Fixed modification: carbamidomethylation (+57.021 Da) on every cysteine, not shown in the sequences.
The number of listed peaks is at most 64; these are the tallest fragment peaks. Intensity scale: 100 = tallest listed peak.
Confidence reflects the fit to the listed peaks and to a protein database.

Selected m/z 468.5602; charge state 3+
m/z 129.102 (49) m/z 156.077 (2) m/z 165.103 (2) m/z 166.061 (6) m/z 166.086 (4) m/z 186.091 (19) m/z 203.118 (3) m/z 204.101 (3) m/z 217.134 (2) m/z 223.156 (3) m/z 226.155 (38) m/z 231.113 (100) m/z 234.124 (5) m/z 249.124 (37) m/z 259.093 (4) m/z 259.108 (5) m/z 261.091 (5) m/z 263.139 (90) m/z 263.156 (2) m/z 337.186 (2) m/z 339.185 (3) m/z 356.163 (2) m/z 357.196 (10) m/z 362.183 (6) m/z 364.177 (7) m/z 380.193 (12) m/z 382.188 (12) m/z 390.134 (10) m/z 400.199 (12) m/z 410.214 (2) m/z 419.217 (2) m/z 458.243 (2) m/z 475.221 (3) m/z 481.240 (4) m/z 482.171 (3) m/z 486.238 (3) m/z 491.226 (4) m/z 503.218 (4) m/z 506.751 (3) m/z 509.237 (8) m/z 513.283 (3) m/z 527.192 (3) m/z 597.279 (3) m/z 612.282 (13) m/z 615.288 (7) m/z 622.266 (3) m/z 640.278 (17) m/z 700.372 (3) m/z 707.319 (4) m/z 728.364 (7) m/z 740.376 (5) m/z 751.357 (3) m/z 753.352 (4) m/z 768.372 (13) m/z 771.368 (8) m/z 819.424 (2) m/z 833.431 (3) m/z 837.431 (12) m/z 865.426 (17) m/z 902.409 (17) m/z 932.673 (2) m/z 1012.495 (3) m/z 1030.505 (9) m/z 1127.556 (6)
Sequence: EFPKMEEIHPF (very strong)
Modified residues: none
Chemical formula: C66H94N14O18S
Calculated mass: 1402.6591 Da
Precursor error: -0.3 ppm
Backbone bonds with an ion: 8 of 10
Source protein: Nucleolar GTP-binding protein 1 (nog-1, O44411)
Position in protein: 69-79
Protein's organism: Caenorhabditis elegans
Measured neutral mass: 1402.659 Da
Order not shown by the fragments: E1-F2
Peak labels: y1+ = 166.086; y2+ = 263.139; y3+ = 400.199; y4+ = 513.283; y6+ = 771.368; y7+ = 902.409; y8+ = 1030.505; y9+ = 1127.556; y3-H2O+ = 382.188; y6-H2O+ = 753.352; y8-H2O+ = 1012.495; y8-H2O++ = 506.751; b2-H2O+ = 259.108; b3-H2O+ = 356.163; a2+ = 249.124; int(PKM) = 357.196; int(EIH-H2O) = 362.183; int(EIH) = 380.193; int(MEE) = 390.134; int(PKME) = 486.238; int(MEEI) = 503.218; int(EEIH) = 509.237; int(PKMEEI) = 728.364

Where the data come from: Taxon: Caenorhabditis elegans. The sample: strain: syp-4::ha(ie29); gfp::cosa-1(meIs8); genotype: HA-tagged SYP-4, GFP-tagged COSA-1; material: meiotic nuclei from germline; time: young adult (48 hours after L1); medium: peptone-enriched nematode growth medium with E. coli OP50; treatment: bait: anti-HA antibody (SYP-4::HA); extract: anti-HA immunoprecipitation, in-gel digestion. Digestion: chymotrypsin.